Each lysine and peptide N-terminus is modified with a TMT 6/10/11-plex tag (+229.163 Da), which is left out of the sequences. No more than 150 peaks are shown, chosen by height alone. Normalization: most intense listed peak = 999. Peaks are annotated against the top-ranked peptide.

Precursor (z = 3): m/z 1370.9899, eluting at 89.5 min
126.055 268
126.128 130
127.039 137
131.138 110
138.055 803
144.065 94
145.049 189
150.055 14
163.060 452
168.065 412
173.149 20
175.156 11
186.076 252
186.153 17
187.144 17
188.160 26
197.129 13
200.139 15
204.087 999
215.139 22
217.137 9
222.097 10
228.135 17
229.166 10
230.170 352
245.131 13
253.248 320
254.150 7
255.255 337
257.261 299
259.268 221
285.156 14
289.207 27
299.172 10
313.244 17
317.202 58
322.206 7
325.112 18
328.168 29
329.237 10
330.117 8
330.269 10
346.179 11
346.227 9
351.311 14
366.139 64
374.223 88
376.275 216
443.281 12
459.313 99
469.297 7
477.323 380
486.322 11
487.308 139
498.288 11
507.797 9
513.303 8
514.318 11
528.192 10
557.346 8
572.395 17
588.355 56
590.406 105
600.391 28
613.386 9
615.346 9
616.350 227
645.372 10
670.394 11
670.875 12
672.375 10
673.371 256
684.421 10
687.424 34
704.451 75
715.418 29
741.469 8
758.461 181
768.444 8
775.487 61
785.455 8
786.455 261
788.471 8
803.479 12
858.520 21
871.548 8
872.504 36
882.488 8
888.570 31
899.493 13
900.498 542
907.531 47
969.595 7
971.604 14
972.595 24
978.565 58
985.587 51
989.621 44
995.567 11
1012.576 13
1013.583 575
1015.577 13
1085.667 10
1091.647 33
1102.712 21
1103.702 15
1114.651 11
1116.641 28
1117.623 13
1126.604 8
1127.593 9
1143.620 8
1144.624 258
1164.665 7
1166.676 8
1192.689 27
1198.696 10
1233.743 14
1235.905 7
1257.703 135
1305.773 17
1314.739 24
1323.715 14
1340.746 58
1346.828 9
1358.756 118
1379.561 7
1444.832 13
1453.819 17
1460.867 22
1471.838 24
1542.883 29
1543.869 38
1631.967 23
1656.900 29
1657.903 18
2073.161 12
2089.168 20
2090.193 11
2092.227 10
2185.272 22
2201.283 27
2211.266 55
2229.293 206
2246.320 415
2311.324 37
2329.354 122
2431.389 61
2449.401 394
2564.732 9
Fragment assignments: 376.275 [y1 +K] | 477.323 [y2 +T] | 590.406 [y3 +I] | 704.451 [y4 +N] | 775.487 [y5 +A] | 888.570 [y6 +L] | 989.621 [y7 +T] | 1102.712 [y8 +L] | 1233.743 [y9 +M] | 1460.867 [y11 +NL] | 317.202 [b1 +S] | 374.223 [b2 +G] | 487.308 [b3 +L] | 616.350 [b4 +E] | 673.371 [b5 +G] | 786.455 [b6 +L] | 900.498 [b7 +N] | 1013.583 [b8 +L] | 1144.624 [b9 +M] | 1257.703 [b10 +L] | 1358.756 [b11 +T] | 1471.838 [b12 +L] | 1542.883 [b13 +A] | 572.395 [y3-18] | 687.424 [y4-17] | 758.461 [y5-17] | 971.604 [y7-18] | 972.595 [y7-17] | 1340.746 [b11-18] | 1453.819 [b12-18] | 289.207 [a1] | 459.313 [a3] | 588.355 [a4] | 645.372 [a5] | 872.504 [a7] | 985.587 [a8] | 138.055 [HexNAc fragment] | 144.065 [HexNAc fragment] | 168.065 [HexNAc-2H2O] | 186.076 [HexNAc-H2O] | 204.087 [HexNAc] | 366.139 [HexHexNAc] | 2246.320 [Y0] | 2449.401 [Y1] | 187.144 [int. LT-28] | 197.129 [int. LT-18] | 200.139 [int. LN-28] | 215.139 [int. LT] | 217.137 [int. LM-28] | 228.135 [int. LN] | 245.131 [int. LM] | 285.156 [int. GLN] | 299.172 [int. LAN] | 328.168 [int. MLT-18] | 346.179 [int. MLT] | 230.170 [intact tag] | 126.128 [reporter ion] | 131.138 [reporter ion]
Candidate: SGLEGLNLMLTLAN[Glycan:HexNAc2Hex9]ITK
Match probability: 0.90
Formula: C164[13C]8H294N24[15N]2O84S
Theoretical neutral mass: 4109.9463 Da
Matched intensity: 69%
Backbone bonds with an ion: 16 of 16
Protein: p54 protein (p54, O49927)
Species: Pisum sativum
Order taken from the database: none

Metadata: Organism of origin: Lathyrus oleraceus subsp. oleraceus. Experimental condition: material: seed protein isolate. Digestion protease: trypsin. What were the spectra measured on? Q Exactive.